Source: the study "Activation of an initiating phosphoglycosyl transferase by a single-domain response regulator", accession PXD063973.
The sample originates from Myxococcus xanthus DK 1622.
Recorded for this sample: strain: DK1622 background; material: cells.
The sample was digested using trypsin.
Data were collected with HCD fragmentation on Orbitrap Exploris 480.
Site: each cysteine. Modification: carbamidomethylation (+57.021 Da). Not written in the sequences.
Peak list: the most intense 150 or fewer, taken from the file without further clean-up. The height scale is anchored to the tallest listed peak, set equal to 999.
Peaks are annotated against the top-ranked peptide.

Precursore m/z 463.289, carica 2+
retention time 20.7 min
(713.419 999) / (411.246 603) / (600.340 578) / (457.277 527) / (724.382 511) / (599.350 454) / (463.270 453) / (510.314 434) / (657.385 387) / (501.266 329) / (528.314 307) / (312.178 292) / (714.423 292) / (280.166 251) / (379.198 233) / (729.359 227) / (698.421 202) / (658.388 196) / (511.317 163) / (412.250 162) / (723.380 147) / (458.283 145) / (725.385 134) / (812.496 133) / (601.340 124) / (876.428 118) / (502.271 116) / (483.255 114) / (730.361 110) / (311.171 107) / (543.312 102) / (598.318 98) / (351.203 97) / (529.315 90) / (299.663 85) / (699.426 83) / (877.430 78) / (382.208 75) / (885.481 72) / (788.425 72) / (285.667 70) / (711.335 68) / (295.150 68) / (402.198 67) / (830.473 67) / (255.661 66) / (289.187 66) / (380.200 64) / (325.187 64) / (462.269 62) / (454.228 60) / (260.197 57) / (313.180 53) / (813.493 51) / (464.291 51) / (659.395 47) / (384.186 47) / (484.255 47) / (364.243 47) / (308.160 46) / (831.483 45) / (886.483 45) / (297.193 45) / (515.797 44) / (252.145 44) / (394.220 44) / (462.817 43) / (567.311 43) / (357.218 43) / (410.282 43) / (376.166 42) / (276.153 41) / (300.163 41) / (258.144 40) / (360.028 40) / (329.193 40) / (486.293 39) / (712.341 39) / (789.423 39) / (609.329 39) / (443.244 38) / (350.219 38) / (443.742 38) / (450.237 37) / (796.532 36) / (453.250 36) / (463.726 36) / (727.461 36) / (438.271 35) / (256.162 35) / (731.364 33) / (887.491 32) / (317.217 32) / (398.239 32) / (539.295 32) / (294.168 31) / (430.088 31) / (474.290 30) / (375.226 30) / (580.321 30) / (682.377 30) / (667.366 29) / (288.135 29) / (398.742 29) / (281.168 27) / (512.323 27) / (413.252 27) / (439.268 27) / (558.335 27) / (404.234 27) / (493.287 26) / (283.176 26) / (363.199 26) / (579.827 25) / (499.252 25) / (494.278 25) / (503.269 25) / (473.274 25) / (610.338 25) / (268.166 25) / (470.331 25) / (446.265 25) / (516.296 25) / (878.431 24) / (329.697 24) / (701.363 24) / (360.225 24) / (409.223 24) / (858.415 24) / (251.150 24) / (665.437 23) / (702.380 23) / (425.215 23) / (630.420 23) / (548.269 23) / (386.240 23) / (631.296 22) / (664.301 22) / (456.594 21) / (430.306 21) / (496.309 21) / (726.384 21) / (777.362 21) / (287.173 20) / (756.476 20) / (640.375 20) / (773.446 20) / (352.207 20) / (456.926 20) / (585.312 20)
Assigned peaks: y2-H2O (258.144) | y2 (276.153) | y7 2+ (357.218) | y8-NH3 2+ (398.239) | y8-NH3 2+ isotope (398.742) | y4 (486.293) | y5 (543.312) | y6 (600.340) | y6 isotope (601.340) | y7 (713.419) | y7 isotope (714.423) | y8 (812.496) | y8 isotope (813.493)
Top candidate: IVIGGPIEK [98%]
Matched intensity: 18%
Protein match: Conserved domain protein (MXAN_5024, Q1D2E4)
Measured neutral mass: 924.563 Da
Apparently also in the isolation window: DGTKVPMFVVHR [z=3] - y2 (312.178) | b4 (402.198) | y3 (411.246) | b5 (501.266) | y4 (510.314) | b6 (598.318) | y5 (657.385) | b7 (729.359) | y6 (788.425) | b8 (876.428) | y7 (885.481)